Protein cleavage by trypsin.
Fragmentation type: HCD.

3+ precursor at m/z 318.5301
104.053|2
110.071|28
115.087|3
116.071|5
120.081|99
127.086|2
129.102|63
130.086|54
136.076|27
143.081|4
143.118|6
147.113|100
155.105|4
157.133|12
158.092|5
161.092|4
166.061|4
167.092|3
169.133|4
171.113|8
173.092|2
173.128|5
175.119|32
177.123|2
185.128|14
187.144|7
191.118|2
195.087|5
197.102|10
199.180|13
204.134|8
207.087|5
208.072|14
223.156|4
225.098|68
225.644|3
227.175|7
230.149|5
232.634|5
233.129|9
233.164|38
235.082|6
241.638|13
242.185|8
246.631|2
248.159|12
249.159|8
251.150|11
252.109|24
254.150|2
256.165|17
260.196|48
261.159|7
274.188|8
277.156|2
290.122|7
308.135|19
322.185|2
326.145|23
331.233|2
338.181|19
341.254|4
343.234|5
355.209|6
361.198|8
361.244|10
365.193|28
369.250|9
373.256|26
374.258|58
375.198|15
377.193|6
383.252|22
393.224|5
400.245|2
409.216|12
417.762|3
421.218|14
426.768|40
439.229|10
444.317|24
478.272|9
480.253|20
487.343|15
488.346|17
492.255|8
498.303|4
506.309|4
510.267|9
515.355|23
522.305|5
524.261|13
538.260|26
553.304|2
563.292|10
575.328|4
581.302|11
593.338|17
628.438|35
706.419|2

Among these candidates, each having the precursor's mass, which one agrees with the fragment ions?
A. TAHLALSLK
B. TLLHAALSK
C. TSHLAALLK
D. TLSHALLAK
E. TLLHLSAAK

Final answer: C, TSHLAALLK. In terms of matched b and y ions, the counts are 4 for A, 2 for B, 12 for C, 7 for D and 2 for E.

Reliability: 99%
Fragment assignments: 147.113 = y1 | 260.196 = y2 | 187.144 = y3++ | 444.317 = y4 | 515.355 = y5 | 628.438 = y6 | 383.252 = y7++ | 426.768 = y8++ | 326.145 = b3 | 439.229 = b4 | 510.267 = b5 | 581.302 = b6 | 129.102 = y1-H2O | 130.086 = y1-NH3 | 242.185 = y2-H2O | 417.762 = y8-H2O++ | 308.135 = b3-H2O | 421.218 = b4-H2O | 492.255 = b5-H2O | 246.631 = b5-H2O++ | 563.292 = b6-H2O | 161.092 = a2 | 553.304 = a6 | 256.165 = LAA internal | 322.185 = HLA internal | 338.181 = SHL internal | 369.250 = LAAL internal | 393.224 = HLAA internal | 409.216 = SHLA internal | 110.071 = H immonium